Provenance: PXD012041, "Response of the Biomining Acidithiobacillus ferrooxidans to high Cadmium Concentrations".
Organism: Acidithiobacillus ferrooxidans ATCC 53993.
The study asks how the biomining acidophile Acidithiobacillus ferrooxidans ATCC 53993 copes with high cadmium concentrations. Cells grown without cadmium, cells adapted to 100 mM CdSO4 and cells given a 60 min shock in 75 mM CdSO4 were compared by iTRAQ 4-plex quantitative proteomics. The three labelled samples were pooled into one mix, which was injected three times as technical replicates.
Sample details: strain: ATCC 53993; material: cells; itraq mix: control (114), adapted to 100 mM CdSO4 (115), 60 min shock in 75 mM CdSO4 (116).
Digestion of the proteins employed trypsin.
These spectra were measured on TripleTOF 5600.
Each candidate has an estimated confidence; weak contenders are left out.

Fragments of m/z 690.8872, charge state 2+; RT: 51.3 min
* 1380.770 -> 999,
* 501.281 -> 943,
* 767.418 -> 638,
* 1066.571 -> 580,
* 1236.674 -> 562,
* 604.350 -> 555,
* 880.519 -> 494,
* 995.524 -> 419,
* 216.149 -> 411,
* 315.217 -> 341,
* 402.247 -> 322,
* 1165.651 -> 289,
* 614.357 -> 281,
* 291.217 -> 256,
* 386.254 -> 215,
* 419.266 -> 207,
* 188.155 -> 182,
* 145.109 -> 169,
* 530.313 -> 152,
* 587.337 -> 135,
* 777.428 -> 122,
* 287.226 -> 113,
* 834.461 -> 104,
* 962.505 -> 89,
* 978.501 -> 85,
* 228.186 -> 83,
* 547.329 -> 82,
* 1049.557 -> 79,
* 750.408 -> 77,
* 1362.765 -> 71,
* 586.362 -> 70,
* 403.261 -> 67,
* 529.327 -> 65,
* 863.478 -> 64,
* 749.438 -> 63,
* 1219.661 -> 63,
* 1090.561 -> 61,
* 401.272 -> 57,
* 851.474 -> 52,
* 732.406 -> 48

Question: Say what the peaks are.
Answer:
145.109 intact tag
216.149 b1
291.217 y1
315.217 b2
386.254 b3
402.247 y2-17
419.266 y2
501.281 b4
529.327 y3-18
530.313 y3-17
547.329 y3
587.337 y4-17
604.350 y4
614.357 b5
749.438 a6
767.418 y5
777.428 b6
834.461 b7
863.478 y6-17
962.505 b8
978.501 y7-17
995.524 y7
1049.557 y8-17
1066.571 y8
1090.561 b9
1165.651 y9
1380.770 parent

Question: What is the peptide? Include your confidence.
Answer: [+144.1021]-AVADLYGQQK[+144.1021] [confident, 99%]

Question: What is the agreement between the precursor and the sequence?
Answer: Theoretical m/z = 690.8899, thus error = -3.9 ppm.